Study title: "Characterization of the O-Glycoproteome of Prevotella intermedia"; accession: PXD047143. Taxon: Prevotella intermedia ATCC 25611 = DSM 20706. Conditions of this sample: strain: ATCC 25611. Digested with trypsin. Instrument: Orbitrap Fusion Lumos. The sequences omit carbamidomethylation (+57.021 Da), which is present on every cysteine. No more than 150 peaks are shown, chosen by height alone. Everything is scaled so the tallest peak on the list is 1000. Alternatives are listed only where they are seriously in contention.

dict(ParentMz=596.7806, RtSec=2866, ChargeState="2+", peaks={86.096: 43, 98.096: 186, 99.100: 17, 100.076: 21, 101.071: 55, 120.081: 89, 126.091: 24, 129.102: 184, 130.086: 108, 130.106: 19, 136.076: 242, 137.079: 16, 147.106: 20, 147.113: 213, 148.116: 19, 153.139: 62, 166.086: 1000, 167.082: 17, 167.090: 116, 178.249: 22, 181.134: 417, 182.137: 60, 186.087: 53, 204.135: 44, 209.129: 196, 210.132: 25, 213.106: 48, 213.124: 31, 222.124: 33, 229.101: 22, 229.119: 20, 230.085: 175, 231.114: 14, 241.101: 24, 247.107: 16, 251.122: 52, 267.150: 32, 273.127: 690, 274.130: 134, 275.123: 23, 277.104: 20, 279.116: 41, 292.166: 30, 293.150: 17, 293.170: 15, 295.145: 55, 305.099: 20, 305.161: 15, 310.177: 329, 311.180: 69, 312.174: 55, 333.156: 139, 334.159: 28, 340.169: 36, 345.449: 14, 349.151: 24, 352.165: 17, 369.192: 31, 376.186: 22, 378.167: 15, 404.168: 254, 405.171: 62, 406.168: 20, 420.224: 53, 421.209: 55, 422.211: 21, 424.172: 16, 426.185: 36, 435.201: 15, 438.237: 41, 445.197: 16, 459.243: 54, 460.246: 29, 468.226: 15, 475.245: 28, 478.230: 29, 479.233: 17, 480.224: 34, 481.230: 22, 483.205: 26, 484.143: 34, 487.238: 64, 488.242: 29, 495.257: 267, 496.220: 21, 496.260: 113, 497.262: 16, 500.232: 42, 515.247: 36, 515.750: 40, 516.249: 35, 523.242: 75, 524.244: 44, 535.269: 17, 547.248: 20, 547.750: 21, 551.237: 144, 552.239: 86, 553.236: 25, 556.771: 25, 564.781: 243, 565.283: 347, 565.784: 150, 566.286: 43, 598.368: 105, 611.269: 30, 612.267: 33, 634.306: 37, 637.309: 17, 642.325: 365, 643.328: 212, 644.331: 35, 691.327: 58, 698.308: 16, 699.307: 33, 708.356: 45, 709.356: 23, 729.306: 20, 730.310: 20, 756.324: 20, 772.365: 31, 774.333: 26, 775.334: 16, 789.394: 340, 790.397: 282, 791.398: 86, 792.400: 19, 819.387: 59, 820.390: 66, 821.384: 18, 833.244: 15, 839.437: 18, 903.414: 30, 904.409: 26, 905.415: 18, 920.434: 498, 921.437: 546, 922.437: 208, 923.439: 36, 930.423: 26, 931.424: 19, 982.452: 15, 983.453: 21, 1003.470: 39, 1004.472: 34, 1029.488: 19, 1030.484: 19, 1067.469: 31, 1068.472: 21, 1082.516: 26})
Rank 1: [+26.0157]-VM[+15.9949]MFFGQYK (high, 90%)
Modifications: an acetaldehyde adduct on the N-terminus and oxidation on M2
Calculated monoisotopic mass: 1191.5457 Da
Error: +0.8 ppm
Bonds covered: 8 of 8
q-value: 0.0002
Residues the ladder does not order: none
Labelled peaks:
mz,ion
98.096,a1
99.100,a1 isotope
101.071,Q immonium
120.081,F immonium
126.091,b1
129.102,y1-18
130.086,y1-17
130.106,y1-18 isotope
136.076,Y immonium
137.079,Y immonium isotope
147.113,y1
148.116,y1 isotope
186.087,int(GQ)
209.129,b2-64
210.132,b2-64 isotope
251.122,int(MF-28)
267.150,int(FF-28)
273.127,b2
274.130,b2 isotope
279.116,int(MF)
292.166,y2-18
293.150,y2-17
295.145,int(FF)
310.177,y2
311.180,y2 isotope
333.156,int(FGQ)
334.159,int(FGQ) isotope
340.169,b3-64
349.151,int(GQY)
352.165,int(FFG)
404.168,b3
405.171,b3 isotope
420.224,y3-18
421.209,y3-17
422.211,y3-17 isotope
426.185,int(MFF)
438.237,y3
478.230,y4-17
479.233,y4-17 isotope
480.224,int(FFGQ)
481.230,int(FFGQ) isotope
483.205,int(MFFG)
487.238,b4-64
488.242,b4-64 isotope
495.257,y4
496.220,int(FGQY)
496.260,y4 isotope
497.262,y4 2nd isotope
523.242,a4
524.244,a4 isotope
551.237,b4
552.239,b4 isotope
564.781,precursor-64^2
634.306,b5-64
642.325,y5
643.328,y5 isotope
644.331,y5 2nd isotope
691.327,b6-64
698.308,b5
772.365,y6-17
789.394,y6
790.397,y6 isotope
791.398,y6 2nd isotope
792.400,y6 3rd isotope
819.387,b7-64
903.414,y7-17
904.409,y7-17 isotope
905.415,y7-17 2nd isotope
920.434,y7
921.437,y7 isotope
922.437,y7 2nd isotope
923.439,y7 3rd isotope
982.452,b8-64
1003.470,y8-64
1004.472,y8-64 isotope
1067.469,y8
1068.472,y8 isotope